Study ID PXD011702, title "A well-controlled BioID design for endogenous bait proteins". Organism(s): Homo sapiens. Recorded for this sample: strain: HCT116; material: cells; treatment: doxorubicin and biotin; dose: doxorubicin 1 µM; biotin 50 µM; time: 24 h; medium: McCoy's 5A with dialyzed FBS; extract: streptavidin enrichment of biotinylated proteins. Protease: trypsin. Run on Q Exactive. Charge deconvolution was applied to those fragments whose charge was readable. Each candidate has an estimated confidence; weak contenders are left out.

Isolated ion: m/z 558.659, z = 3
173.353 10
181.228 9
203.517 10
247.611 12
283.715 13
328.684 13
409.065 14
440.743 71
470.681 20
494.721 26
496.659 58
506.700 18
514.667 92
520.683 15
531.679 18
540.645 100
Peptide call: unknown